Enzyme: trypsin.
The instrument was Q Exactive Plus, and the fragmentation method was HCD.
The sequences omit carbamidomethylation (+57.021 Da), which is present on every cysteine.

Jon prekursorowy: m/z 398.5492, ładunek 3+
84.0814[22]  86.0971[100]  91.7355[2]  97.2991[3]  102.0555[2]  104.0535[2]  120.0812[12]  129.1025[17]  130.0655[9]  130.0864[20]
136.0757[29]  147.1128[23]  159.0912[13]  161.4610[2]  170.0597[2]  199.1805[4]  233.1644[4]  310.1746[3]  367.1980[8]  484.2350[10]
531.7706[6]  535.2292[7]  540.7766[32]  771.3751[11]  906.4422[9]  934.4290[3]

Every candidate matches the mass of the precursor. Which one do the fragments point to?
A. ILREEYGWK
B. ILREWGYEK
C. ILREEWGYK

The peptide is ILREEWGYK (C).

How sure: 0.99
Ions assigned:
* 147.1128 = y1
* 310.1746 = y2
* 367.1980 = y3
* 484.2350 = y7++
* 540.7766 = y8++
* 129.1025 = y1-H2O
* 130.0864 = y1-NH3
* 531.7706 = y8-H2O++
* 199.1805 = a2
* 84.0814 = Imm-K-NH3
* 86.0971 = Imm-L/I
* 102.0555 = Imm-E
* 136.0757 = Imm-Y
* 159.0912 = Imm-W